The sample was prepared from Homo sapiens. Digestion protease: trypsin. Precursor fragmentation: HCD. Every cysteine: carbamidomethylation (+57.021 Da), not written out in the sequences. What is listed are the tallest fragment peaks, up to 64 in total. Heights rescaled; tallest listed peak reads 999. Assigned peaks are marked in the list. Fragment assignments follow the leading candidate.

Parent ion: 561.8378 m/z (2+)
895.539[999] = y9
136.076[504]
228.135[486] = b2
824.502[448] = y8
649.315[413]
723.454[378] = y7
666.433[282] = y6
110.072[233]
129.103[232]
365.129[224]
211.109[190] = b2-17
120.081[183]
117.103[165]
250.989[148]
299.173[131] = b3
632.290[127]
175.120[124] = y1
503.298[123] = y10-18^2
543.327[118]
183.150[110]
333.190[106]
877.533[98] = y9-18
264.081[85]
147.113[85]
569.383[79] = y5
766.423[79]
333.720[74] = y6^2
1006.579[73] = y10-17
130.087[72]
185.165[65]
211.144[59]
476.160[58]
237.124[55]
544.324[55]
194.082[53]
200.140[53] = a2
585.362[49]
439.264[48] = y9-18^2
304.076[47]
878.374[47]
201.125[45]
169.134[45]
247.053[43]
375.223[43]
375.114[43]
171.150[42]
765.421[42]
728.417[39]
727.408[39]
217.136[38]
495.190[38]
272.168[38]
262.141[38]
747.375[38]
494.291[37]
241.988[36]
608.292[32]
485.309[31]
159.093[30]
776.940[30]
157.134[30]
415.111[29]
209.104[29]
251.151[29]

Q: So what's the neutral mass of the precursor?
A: 1121.661 Da, i.e. (m/z − 1.00728) × 2.

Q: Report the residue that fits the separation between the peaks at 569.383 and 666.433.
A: The gap comes to 97.050. The residue that fits is proline (P), residue mass 97.053.

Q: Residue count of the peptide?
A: Number of residues: 11.

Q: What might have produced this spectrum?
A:
  VQATGPPALLR | 0.99

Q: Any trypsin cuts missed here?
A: No missed sites.

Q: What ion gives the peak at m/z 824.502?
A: Assignment for m/z 824.502: y8, i.e. the last 8 residues (TGPPALLR), charge 1+.

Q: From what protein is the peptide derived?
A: Pleckstrin homology domain-containing family H member 1 (PLEKHH1, Q9ULM0), residues 673 to 683.